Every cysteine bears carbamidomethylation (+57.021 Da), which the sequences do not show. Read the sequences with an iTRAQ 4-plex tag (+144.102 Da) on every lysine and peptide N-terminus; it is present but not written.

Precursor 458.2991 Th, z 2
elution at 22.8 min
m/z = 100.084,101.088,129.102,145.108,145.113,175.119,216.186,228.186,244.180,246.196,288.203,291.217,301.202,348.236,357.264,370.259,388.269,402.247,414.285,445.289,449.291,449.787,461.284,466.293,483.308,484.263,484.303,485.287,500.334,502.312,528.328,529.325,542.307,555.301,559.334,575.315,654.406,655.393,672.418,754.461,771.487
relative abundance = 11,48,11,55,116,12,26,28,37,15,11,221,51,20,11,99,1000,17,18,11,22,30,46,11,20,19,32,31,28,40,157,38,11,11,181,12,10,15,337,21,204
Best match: VGGLGPK, toss-up, 60% or VGLGGPK, toss-up, 40%
These differ by one swap of neighbours.
Annotated peaks (best match):
291.22  y1 +K
388.27  y2 +P
445.29  y3 +G
672.42  y6 +GGL
244.18  b1 +V
301.20  b2 +G
528.33  b5 +GLG
370.26  y2-H2O
655.39  y6-NH3
216.19  a1
500.33  a5
449.29  precursor-H2O²⁺
449.79  precursor-NH3²⁺

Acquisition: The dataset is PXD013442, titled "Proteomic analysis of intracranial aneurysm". Species of origin: Homo sapiens. Conditions of this sample: material: brain vessel tissue; groups in itraq mix: control and three intracranial aneurysm subgroups (pooled). The proteins had been digested by trypsin. The mass spectrometer used was LTQ Orbitrap, with HCD as the fragmentation method.